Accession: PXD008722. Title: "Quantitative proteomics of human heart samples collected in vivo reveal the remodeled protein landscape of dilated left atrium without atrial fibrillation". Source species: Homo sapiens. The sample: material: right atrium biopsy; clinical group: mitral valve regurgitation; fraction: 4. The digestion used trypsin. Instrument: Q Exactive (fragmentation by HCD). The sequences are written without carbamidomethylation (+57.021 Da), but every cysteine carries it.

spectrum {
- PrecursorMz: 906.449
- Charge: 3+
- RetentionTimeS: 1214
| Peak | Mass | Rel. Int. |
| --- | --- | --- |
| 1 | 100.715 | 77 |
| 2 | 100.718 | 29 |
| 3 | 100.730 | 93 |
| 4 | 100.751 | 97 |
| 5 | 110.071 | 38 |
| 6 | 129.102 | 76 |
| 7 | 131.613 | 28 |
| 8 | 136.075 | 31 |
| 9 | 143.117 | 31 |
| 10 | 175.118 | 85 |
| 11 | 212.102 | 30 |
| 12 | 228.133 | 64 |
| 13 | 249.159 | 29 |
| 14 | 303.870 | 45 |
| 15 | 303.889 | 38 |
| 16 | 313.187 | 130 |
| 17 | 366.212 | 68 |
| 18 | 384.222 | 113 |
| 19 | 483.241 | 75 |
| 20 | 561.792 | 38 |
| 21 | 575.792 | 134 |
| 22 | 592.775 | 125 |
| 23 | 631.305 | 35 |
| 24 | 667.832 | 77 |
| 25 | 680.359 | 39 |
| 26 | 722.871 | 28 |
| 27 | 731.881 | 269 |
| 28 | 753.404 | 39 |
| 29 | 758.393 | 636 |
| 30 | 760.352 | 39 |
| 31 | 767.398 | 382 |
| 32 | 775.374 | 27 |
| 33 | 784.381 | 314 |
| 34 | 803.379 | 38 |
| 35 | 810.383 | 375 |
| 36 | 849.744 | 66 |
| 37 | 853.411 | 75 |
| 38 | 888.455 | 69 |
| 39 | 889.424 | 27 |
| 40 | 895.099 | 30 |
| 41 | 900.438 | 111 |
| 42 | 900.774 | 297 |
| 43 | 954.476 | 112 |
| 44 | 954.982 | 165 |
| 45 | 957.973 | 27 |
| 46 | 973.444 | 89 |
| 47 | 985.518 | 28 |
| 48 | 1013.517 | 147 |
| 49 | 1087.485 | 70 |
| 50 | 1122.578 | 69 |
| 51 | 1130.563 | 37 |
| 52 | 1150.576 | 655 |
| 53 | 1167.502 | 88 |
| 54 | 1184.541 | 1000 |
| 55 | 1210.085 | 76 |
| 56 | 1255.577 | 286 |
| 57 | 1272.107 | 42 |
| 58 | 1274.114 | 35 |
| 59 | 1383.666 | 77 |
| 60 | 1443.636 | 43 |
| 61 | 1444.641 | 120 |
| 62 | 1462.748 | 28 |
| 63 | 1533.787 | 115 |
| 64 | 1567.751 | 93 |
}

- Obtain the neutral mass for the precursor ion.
  Computed: 2716.325 Da. Method: (m/z − 1.00728) × 3.

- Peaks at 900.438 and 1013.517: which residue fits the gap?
  A residue mass of 113.084, that of leucine or isoleucine (L/I), matches the observed gap of 113.079.

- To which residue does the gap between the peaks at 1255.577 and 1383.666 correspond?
  The observed gap, 128.089, agrees with the residue mass of lysine (K), 128.095.

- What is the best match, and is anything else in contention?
  GLGACTSRPIHPSKAPNYPTEGNHR, near certain, 99%

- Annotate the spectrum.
  m/z 110.071: H immonium
m/z 136.075: Y immonium
m/z 143.117: a2
m/z 175.118: y1
m/z 212.102: int(PN)
m/z 228.133: b3
m/z 313.187: int(PSK)
m/z 384.222: int(PSKA)
m/z 483.241: y4
m/z 575.792: b11++
m/z 592.775: y10++
m/z 667.832: b13++
m/z 722.871: b14-H2O++
m/z 731.881: b14++
m/z 758.393: b15-H2O++
m/z 767.398: b15++
m/z 775.374: y14-H2O++
m/z 784.381: y14++
m/z 803.379: b8
m/z 810.383: y7
m/z 849.744: y23+++
m/z 900.438: b9
m/z 900.774: parent-NH3+++
m/z 954.476: b18++
m/z 954.982: b18++ iso1
m/z 957.973: y17++
m/z 973.444: y8
m/z 985.518: a10
m/z 1013.517: b10
m/z 1087.485: y9
m/z 1122.578: a11
m/z 1150.576: b11
m/z 1167.502: y10-NH3
m/z 1184.541: y10
m/z 1210.085: y21++
m/z 1255.577: y11
m/z 1272.107: b24++
m/z 1274.114: y23++
m/z 1383.666: y12
m/z 1462.748: b14
m/z 1533.787: b15
m/z 1567.751: y14